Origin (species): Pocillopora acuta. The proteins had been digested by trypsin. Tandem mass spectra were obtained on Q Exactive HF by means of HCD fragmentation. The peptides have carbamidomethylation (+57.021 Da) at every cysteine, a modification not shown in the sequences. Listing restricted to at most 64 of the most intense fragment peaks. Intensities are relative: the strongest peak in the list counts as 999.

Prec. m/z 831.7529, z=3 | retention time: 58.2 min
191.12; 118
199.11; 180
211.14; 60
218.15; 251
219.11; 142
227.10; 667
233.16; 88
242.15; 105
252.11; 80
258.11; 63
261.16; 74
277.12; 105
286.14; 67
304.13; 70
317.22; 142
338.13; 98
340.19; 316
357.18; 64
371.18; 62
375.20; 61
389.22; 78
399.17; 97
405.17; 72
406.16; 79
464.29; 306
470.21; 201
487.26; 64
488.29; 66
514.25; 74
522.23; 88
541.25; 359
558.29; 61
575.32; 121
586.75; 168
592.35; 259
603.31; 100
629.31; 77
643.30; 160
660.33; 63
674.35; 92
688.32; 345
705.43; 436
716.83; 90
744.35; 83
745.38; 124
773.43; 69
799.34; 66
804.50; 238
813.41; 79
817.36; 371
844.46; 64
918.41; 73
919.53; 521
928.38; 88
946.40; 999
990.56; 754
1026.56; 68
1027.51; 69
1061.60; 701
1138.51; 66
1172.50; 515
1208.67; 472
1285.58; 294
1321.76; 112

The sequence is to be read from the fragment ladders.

Charge 3+ and m/z 831.7529 put the neutral mass of the precursor at 2492.237 Da.

y ladder as read from the C-terminus, with water plus a proton (19.018) as the base:
y2 218.15: +199.13 = a mass that would fit A + K
y3 317.22: +99.07 = V
y4 464.29: +147.07 = F
y5 592.35: +128.06 = Q
y6 705.43: +113.08 = L/I
y7 804.50: +99.07 = V
y8 919.53: +115.03 = D
y9 990.56: +71.03 = A
y10 1061.60: +71.04 = A
y11 1208.67: +147.07 = F
y12 1321.76: +113.09 = L/I
Delta mass, final y ion to intact peptide (MH+): 1171.48 = an unresolved gap

b series (read from the N-terminus; start 1.007, a proton):
b? 252.11: +251.10 = a mass that would fit H + N
b? 399.17: +147.06 = F
b? 470.21: +71.04 = A
b? 541.25: +71.04 = A
b? 688.32: +147.07 = F
b? 817.36: +129.04 = E
b? 946.40: +129.04 = E
b? 1172.50: +226.10 = a mass that would fit E + P
b? 1285.58: +113.08 = L/I

Combined: [251.10 Da]FAAFEE[226.10 Da]LFAADVLQFV[199.13 Da]. These steps give only the mass of each gap. I and L are not distinguished.

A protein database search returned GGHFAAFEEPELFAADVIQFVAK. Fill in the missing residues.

251.10: GGH, 251.102 by calculation
226.10: PE, 226.095 by calculation
199.13: AK, 199.132 by calculation
Whole peptide: calculated 2492.238 Da, measured 2492.237.

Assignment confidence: confident, 99%
What each peak is:
- y(2), 218.15
- y(3), 317.22
- y(4), 464.29
- y(5), 592.35
- y(6), 705.43
- y(7), 804.50
- y(8), 919.53
- y(9), 990.56
- y(10), 1061.60
- y(11), 1208.67
- y(12), 1321.76
- b(3), 252.11
- b(4), 399.17
- b(5), 470.21
- b(6), 541.25
- b(7), 688.32
- b(8), 817.36
- b(9), 946.40
- b(10)++, 522.23
- b(11), 1172.50
- b(11)++, 586.75
- b(12), 1285.58
- b(12)++, 643.30
- b(13)++, 716.83
- y(5)-NH3, 575.32
- a(4), 371.18
- a(9), 918.41
- int FA-CO, 191.12
- int EP-CO, 199.11
- int FA, 219.11
- int EP, 227.10
- int LF-CO, 233.16
- int IQ, 242.15
- int AAD, 258.11
- int LF, 261.16
- int FE, 277.12
- int ADV, 286.14
- int PEL, 340.19
- int AADV, 357.18
- int QFV, 375.20
- int IQF, 389.22
- int FEE, 406.16
- int PELF, 487.26
- int PELFA, 558.29